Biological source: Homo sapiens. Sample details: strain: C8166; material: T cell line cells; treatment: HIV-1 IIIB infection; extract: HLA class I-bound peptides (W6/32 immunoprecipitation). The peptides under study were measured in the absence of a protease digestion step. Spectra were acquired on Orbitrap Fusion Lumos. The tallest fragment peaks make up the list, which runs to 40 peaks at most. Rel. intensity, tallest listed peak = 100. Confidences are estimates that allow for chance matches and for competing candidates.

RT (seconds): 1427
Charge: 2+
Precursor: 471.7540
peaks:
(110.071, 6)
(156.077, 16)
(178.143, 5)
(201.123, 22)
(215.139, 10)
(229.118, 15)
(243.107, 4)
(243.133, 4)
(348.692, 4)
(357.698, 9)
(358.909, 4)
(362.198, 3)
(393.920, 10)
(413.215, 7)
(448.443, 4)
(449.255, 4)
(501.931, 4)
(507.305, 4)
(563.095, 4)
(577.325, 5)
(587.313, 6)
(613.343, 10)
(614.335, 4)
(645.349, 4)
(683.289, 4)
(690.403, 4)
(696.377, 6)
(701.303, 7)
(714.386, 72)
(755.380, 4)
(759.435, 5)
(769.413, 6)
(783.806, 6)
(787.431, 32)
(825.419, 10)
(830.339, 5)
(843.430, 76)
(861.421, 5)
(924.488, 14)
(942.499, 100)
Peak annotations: 942.499 precursor, 843.430 y7, 714.386 y6, 787.431 b7, 201.123 a2, 156.077 y1, 229.118 b2, 613.343 y5, 825.419 y7-H2O, 357.698 y6^2+, 413.215 y7-H2O^2+, 110.071 imm H, 769.413 b7-H2O, 587.313 b5, 696.377 y6-H2O, 759.435 a7, 348.692 y6-H2O^2+, 243.107 y2
Hits:
* VETTRISH - 0.99
Modifications: none | Formula: C39H67N13O14 | Calculated mass: 941.4930 Da | Share of listed intensity explained: 78% | Bonds covered: 6 of 7 | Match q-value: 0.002 | Neutral mass: 941.493 Da